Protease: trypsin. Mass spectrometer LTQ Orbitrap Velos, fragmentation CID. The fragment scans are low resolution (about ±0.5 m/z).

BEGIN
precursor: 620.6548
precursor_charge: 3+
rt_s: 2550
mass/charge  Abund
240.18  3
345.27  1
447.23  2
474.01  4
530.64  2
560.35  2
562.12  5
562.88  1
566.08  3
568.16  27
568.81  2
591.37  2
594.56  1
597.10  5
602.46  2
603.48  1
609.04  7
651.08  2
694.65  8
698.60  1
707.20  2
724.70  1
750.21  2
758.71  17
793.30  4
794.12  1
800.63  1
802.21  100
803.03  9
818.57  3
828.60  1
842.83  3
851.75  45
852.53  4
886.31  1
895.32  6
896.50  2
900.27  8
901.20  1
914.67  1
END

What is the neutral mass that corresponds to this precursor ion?
1858.943 Da, i.e. (m/z − 1.00728) × 3.

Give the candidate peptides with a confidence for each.
ASVSQEQALKEELWNK
Confidence: 99%

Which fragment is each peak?
y(6)	818.57
y(7)^2	474.01
y(9)^2	566.08
y(11)^2	694.65
y(12)^2	758.71
y(13)^2	802.21
y(14)^2	851.75
y(14)^3	568.16
y(15)^2	895.32
y(15)^3	597.10
b(3)-18	240.18

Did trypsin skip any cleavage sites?
No cut occurred after K10, so the count is 1.

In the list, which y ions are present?
y6, y7, y9, y11, y12, y13, y14 and y15.

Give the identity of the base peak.
m/z 802.21 is assigned as y(13)^2, that is, the last 13 residues (SQEQALKEELWNK), charge 2+.

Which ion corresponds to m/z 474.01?
m/z 474.01 is identified as y(7)^2, representing the last 7 residues (KEELWNK), charge 2+.